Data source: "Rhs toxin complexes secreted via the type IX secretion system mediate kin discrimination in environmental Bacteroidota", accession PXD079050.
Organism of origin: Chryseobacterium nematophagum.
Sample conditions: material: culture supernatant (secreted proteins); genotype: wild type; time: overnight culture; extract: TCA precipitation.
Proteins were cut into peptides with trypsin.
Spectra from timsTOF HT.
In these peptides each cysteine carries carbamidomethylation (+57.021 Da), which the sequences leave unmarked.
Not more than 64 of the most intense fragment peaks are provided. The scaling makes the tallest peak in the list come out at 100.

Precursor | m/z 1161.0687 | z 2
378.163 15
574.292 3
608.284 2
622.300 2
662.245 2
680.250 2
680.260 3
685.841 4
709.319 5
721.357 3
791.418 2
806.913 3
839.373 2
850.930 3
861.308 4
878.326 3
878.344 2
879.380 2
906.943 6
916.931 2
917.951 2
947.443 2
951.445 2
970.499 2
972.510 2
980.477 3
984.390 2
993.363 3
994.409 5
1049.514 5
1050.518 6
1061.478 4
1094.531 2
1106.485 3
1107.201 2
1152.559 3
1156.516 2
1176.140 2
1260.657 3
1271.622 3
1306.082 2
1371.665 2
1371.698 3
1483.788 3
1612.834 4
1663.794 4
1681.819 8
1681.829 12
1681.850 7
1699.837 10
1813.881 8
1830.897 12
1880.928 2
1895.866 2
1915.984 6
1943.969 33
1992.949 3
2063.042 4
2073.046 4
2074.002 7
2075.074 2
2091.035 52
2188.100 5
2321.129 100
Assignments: y3+ = 378.16, y5+ = 622.30, b13++ = 685.84, y6+ = 709.32, b15++ = 806.91, b17-H2O++ = 906.94, b9+ = 947.44, y8+ = 951.45, y9+ = 1050.52, b10+ = 1061.48, b20++ = 1094.53, prec-NH3++ = 1152.56, y11+ = 1260.66, b12+ = 1271.62, b14+ = 1483.79, b15+ = 1612.83, b16-H2O+ = 1681.83, b16+ = 1699.84, b17-NH3+ = 1813.88, b17+ = 1830.90, a18+ = 1915.98, b18+ = 1943.97, a19+ = 2063.04, b19-H2O+ = 2073.05, b19-NH3+ = 2074.00, b19+ = 2091.04, b20+ = 2188.10, prec+ = 2321.13
Peptide call: TGDTLSDEKNPIVLESMIFPD
Confidence in the match: 0.99
Mods: none
Chemical formula: C101H161N23O37S
Monoisotopic mass: 2320.1144 Da
Error: +3.6 ppm
Share of listed intensity explained: 76%
Protein match: Elongation factor G (fusA, A0A3M7LG00)
Residues: 397-417
Protein's organism: Chryseobacterium nematophagum
Measured neutral mass: 2320.123 Da
Order taken from the database: T1-K9, P11-I12